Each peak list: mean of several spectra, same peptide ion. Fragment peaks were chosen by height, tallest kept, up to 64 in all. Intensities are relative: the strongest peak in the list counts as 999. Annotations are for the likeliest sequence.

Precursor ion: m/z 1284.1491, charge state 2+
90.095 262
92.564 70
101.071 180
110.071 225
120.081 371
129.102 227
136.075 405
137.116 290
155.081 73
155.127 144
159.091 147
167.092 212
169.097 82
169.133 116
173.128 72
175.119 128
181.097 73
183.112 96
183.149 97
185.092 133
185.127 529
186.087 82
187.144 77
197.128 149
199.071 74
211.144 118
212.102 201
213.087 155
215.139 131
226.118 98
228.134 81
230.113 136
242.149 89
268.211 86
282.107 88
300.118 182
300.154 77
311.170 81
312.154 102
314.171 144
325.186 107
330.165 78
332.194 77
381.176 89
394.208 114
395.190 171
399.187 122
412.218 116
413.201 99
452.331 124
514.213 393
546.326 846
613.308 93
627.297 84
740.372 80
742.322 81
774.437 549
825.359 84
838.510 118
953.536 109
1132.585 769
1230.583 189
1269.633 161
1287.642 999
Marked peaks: y7 774.437, imm. Y 136.075, b2-H2O 212.102, a1 101.071, b2-NH3 213.087, b2 230.113, b4-H2O 412.218, b3-H2O 325.186, b4-NH3 413.201
Ranking:
#1 QTISLGGC(+57.02)EIYTGQLN(+0.98)GTEVALLK(+0.98) | 50%
#2 QTISLGGC(+57.02)EIYTGQ(+0.98)LNGTEVALLK(+0.98) | 10%

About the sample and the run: The sample was sourced from Escherichia coli. Acquired with HCD fragmentation.